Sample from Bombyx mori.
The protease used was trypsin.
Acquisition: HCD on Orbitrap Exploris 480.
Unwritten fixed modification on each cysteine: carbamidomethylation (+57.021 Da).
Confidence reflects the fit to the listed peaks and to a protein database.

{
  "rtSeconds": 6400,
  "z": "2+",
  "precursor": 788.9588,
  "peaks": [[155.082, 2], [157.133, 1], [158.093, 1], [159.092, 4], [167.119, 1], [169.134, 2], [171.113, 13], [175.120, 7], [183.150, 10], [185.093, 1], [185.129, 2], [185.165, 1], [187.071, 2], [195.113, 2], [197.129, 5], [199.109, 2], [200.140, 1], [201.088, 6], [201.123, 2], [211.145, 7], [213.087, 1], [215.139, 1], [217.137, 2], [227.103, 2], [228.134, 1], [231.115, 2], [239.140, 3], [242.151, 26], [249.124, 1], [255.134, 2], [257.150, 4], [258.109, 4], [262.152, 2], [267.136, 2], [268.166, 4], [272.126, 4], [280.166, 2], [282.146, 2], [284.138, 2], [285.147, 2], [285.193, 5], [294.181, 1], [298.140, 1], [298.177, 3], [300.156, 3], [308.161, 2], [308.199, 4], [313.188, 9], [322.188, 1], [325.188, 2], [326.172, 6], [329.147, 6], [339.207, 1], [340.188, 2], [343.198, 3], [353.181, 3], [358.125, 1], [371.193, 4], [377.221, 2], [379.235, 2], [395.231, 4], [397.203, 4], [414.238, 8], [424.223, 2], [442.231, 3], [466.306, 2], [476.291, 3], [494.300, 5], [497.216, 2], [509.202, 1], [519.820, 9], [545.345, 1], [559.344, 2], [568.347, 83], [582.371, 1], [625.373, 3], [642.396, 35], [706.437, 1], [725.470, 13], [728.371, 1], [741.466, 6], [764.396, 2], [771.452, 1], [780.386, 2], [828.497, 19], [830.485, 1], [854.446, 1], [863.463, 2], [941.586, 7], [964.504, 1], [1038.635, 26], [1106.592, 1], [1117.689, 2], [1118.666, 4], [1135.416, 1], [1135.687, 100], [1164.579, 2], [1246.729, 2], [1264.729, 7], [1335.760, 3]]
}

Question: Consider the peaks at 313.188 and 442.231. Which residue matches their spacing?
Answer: The gap comes to 129.043. The residue that fits is glutamate (E), residue mass 129.043.

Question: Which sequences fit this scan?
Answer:
  GLAAEPPISVPGLLSR (firm)

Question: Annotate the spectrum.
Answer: internal-PG 155.082; internal-LA-CO 157.133; y1-NH3 158.093; internal-PP-CO 167.119; internal-VP-CO 169.134; b2 171.113; y1 175.120; internal-PI-CO 183.150; internal-LA 185.129; internal-PP 195.113; internal-VP 197.129; internal-EP-CO 199.109; internal-AE 201.088; internal-IS 201.123; internal-PI 211.145; internal-EP 227.103; b3 242.151; y2 262.152; internal-PGL 268.166; internal-AAE 272.126; internal-PIS-H2O 280.166; a4 285.193; internal-AEP 298.140; internal-PIS 298.177; internal-PPI 308.199; b4 313.188; internal-PPIS 395.231; a5 414.238; b5-H2O 424.223; b5 442.231; internal-PPISV 494.300; y10 2+ 519.820; y5 545.345; y11-H2O 2+ 559.344; y11 2+ 568.347; y6-NH3 625.373; y6 642.396; y7 741.466; y8 828.497; y9 941.586; y10 1038.635; y11-NH3 1118.666; y11 1135.687; y12-H2O 1246.729; y12 1264.729; y13 1335.760

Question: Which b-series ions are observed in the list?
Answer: b2, b3, b4 and b5.

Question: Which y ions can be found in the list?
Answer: y1, y2, y5, y6, y7, y8, y9, y10, y11, y12 and y13.